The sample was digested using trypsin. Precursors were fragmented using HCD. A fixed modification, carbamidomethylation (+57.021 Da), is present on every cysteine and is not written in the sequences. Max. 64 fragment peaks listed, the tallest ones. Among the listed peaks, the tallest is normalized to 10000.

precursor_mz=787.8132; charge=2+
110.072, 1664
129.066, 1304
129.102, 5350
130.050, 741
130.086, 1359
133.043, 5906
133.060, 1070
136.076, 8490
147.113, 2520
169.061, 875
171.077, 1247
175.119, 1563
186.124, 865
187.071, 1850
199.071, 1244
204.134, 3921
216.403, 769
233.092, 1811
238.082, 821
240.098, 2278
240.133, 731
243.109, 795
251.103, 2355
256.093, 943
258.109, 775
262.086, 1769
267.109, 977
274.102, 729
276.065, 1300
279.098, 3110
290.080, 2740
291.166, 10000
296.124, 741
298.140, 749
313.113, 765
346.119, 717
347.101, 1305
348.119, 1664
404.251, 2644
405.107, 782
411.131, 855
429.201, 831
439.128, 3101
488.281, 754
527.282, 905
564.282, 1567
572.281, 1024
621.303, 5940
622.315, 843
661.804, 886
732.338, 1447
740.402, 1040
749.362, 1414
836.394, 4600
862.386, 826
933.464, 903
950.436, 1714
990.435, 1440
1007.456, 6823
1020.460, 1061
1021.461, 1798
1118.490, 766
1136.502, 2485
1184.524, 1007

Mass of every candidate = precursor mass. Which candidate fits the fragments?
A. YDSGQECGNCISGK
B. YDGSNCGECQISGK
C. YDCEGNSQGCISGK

The answer is C.

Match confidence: secure, 99%
Fragment assignments: 129.102 y1-H2O | 130.086 y1-NH3 | 133.043 imm C(cam) | 136.076 imm Y | 147.113 y1 | 169.061 internal EG-H2O | 186.124 y2-H2O | 187.071 internal EG | 204.134 y2 | 251.103 a2 | 262.086 internal CE-CO | 276.065 internal DC | 279.098 b2 | 290.080 internal CE | 291.166 y3 | 346.119 internal QGC | 347.101 internal CEG | 404.251 y4 | 405.107 internal DCE | 411.131 a3 | 439.128 b3 | 564.282 y5 | 621.303 y6 | 732.338 y7-NH3 | 749.362 y7 | 836.394 y8 | 950.436 y9 | 990.435 y10-NH3 | 1007.456 y10 | 1118.490 y11-H2O | 1136.502 y11